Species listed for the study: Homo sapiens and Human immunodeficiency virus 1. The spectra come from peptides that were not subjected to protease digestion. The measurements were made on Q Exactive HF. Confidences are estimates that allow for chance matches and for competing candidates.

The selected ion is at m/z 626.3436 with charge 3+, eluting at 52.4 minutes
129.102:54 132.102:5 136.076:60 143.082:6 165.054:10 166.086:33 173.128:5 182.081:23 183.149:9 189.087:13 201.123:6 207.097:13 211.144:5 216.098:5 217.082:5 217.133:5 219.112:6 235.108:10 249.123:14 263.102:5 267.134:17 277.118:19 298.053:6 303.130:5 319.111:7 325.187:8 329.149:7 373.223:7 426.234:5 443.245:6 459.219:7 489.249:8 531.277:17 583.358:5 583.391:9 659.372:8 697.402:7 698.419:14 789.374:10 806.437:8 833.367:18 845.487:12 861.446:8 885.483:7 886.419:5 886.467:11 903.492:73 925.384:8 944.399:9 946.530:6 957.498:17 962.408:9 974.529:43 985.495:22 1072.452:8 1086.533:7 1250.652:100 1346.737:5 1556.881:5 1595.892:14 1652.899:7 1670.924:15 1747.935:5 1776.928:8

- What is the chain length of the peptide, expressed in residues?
  It has 16 residues.

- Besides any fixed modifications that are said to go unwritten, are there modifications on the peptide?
  None.

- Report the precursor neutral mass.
  It is 1876.009 Da, since (m/z − 1.00728) × 3 gives that value.

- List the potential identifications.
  {"KKVNIDFEPFKPINTS": "99%"}

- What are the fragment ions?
  - 129.10: b2^2+
- 189.09: y2-18
- 207.10: y2
- 303.13: y3-18
- 325.19: PIN internal
- 373.22: PFK internal
- 426.23: PINT internal
- 443.25: y8-18^2+
- 531.28: y5
- 583.36: PFKPI internal
- 583.39: b5
- 659.37: y6
- 697.40: PFKPIN internal
- 698.42: b6
- 806.44: y7
- 845.49: b7
- 885.48: y8-18
- 886.47: y8-17
- 903.49: y8
- 946.53: a8
- 957.50: b8-17
- 974.53: b8
- 1346.74: b11
- 1556.88: b13
- 1652.90: b14-18
- 1670.92: b14

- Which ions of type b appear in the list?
  b2, b5, b6, b7, b8, b11, b13 and b14.

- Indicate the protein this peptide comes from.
  Eukaryotic peptide chain release factor subunit 1 (ETF1, P62495, Homo sapiens), residues 108 to 123.